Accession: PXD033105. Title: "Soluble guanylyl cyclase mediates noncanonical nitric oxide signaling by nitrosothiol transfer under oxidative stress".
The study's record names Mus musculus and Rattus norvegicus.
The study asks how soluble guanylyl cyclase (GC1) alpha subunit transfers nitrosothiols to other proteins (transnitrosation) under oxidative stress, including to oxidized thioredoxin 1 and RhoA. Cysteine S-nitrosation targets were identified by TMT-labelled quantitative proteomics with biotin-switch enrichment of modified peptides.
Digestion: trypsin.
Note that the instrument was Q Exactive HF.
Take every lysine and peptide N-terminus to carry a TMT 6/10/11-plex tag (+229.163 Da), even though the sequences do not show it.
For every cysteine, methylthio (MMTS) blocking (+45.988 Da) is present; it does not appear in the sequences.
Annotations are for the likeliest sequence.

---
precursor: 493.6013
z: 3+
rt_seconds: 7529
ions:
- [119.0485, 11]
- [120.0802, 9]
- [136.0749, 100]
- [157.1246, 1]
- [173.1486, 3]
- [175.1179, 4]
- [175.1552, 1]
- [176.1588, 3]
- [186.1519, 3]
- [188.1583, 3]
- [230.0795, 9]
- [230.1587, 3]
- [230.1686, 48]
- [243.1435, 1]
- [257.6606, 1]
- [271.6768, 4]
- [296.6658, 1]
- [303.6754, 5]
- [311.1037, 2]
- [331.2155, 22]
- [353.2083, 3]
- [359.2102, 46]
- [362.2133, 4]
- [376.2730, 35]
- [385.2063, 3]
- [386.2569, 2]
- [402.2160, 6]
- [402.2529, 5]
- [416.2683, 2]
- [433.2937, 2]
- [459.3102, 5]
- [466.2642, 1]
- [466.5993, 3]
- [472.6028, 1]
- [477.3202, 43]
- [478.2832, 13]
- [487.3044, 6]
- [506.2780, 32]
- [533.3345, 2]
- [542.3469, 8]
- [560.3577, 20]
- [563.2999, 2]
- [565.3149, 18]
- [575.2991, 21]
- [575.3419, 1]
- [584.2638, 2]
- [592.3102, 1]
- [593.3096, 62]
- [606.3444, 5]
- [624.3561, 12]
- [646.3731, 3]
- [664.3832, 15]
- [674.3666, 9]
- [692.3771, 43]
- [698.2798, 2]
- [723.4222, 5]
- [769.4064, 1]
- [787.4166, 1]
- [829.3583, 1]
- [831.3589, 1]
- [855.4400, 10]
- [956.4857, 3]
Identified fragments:
- 376.27: y1 +K
- 477.32: y2 +T
- 624.36: y3 +M[+15.9949]
- 787.42: y4 +Y
- 359.21: b1 +E
- 506.28: b2 +F
- 593.31: b3 +S
- 692.38: b4 +V
- 855.44: b5 +Y
- 459.31: y2-18
- 230.16: y2-18^2+
- 560.36: y3-64
- 606.34: y3-18
- 303.68: y3-18^2+
- 723.42: y4-64
- 769.41: y4-18
- 385.21: y4-18^2+
- 956.49: y6-17
- 575.30: b3-18
- 674.37: b4-18
- 331.22: a1
- 478.28: a2
- 565.31: a3
- 664.38: a4
- 311.10: internal-YM[+15.9949]
- 120.08: imm. F
- 136.07: imm. Y
- 230.17: intact tag
Rank 1: EFSVYM[+15.9949]TK
Certainty: confident
Chemical formula: C62[13C]8H109N11[15N]2O19S | Calculated monoisotopic mass: 1477.7892 Da | Mass error: -4.8 ppm | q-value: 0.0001 | Measured neutral mass: 1477.782 Da | Residues the ladder does not order: none